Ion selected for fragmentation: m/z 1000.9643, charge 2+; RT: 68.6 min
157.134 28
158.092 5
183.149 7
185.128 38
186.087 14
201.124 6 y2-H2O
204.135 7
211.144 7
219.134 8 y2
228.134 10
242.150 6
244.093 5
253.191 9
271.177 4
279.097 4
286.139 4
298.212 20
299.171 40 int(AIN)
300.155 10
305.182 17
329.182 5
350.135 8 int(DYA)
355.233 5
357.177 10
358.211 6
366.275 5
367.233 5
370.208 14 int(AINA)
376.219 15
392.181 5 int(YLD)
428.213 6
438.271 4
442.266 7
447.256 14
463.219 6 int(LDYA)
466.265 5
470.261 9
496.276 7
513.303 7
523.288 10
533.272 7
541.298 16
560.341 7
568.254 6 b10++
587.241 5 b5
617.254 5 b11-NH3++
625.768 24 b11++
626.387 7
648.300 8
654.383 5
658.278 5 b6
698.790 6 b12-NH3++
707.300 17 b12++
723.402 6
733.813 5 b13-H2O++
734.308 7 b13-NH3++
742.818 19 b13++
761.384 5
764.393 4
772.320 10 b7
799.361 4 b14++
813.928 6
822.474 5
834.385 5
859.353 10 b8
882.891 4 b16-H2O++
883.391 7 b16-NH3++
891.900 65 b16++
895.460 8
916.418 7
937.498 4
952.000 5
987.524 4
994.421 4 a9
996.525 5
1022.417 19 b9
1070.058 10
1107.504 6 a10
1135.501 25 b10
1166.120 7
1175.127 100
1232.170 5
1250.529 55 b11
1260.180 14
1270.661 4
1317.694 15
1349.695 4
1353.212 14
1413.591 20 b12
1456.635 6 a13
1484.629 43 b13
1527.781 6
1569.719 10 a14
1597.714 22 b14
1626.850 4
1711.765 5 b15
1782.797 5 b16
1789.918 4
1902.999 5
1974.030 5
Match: DARDEANSYLDYAINALS
Estimated probability: 99%
Modified residues: none
Molecular formula: C85H129N23O33
Mass error: +0.9 ppm
Cleavages seen: 12 of 17
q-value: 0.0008
Source protein: C-phycocyanin alpha subunit (cpcA, Q54715)
Protein positions: 145-162
Taxon: Synechocystis sp.
Observed mass: 1999.914 Da
Peptide ends: one end was not made by the enzyme

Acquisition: The sample analysed here came from Synechocystis sp. PCC 6803 substr. GT-I. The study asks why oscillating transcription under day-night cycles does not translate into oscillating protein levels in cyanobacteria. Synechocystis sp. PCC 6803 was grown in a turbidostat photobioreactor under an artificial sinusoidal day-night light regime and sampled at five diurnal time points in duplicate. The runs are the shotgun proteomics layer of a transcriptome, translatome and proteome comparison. Sample conditions: strain: PCC 6803 substrain GT-I; material: cells; medium: BG-11; setting: turbidostat photobioreactor, artificial day-night light regime, 7% CO2. Protease used: trypsin. Setup: Q Exactive HF, HCD.